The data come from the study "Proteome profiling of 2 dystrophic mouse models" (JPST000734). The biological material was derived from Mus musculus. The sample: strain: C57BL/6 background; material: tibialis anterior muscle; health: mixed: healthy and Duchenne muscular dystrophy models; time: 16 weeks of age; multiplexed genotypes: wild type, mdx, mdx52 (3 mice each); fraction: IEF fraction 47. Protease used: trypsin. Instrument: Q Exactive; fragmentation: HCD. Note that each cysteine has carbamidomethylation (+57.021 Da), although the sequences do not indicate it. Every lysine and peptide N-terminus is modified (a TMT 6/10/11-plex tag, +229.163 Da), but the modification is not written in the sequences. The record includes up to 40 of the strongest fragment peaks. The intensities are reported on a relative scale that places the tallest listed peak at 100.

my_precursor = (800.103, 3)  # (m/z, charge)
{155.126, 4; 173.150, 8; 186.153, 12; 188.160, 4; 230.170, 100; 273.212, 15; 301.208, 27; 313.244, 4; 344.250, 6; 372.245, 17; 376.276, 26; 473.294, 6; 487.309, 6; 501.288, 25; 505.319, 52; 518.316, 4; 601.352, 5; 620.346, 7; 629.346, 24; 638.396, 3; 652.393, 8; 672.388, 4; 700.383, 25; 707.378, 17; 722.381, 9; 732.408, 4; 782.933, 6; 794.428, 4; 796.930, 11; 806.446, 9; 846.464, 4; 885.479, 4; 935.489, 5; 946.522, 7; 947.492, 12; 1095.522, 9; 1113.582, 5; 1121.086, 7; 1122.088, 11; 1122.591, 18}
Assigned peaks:
y_1: 376.276
y_2: 505.319
y_3: 620.346
y_4: 707.378
y_5: 806.446
y_6: 935.489
y_7: 1095.522
y_11(2+): 885.479
b_1: 301.208
b_2: 372.245
b_3: 501.288
b_4: 629.346
b_5: 700.383
b_7: 946.522
b_8(2+): 652.393
b_9(2+): 732.408
b_10(2+): 796.930
b_11(2+): 846.464
b_13(2+): 947.492
y_2-18: 487.309
a_1: 273.212
a_2: 344.250
a_3: 473.294
a_4: 601.352
a_5: 672.388
precursor-17(3+): 794.428
tag ion: 230.170
Leading candidate: AAEQAVFKCEVSDEK (confident)
Mods: only the fixed ones; Backbone bonds with an ion: 13 of 14; Source protein: Myosin-binding protein C, fast-type (Mybpc2, Q5XKE0); Protein positions: 447-461; Taxon: Mus musculus; Precursor neutral mass: 2397.287 Da; Stretches of unproven order: V6-F7